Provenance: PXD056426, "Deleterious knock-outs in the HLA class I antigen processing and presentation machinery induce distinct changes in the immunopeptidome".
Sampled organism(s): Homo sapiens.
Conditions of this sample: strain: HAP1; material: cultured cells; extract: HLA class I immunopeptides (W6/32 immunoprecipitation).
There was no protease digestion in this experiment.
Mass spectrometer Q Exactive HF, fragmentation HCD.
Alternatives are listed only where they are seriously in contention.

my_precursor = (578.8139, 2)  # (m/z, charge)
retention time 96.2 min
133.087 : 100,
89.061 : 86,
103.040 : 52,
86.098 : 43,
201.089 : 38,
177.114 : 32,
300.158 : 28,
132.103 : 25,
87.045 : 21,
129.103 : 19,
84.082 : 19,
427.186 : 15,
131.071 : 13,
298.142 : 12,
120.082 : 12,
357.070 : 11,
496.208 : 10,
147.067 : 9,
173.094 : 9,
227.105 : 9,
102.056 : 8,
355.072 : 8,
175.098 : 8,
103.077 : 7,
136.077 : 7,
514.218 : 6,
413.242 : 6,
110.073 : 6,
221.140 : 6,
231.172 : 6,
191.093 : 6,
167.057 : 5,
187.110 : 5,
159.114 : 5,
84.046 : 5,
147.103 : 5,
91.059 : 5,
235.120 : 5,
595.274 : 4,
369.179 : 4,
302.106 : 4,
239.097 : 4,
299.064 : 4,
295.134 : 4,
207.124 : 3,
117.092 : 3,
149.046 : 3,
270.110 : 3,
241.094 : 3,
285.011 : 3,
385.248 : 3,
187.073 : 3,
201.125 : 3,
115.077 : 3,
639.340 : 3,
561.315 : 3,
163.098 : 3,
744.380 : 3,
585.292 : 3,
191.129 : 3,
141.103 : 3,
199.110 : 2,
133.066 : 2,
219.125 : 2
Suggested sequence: AEVLPEAESVL, probability 0.99
Elemental formula: C51H85N11O19 | Monoisotopic mass: 1155.6023 Da | Error: +9.4 ppm | Share of listed intensity explained: 28% | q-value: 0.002 | Protein match: Laminin subunit gamma-3 (LAMC3, Q9Y6N6) | Location: 1226-1236 | Order not shown by the fragments: A1-E2, P5-E6, A7-S9
Ions assigned: {"y1": 132.10, "y2": 231.17, "y7": 744.38, "b2": 201.09, "b3": 300.16, "b4": 413.24, "b6": 639.34, "a2": 173.09, "a4": 385.25, "int(PEA)": 298.14, "int(PEAE)": 427.19, "int(PEAES)": 514.22, "immonium E-H2O": 84.05, "immonium L/I": 86.10, "immonium E": 102.06}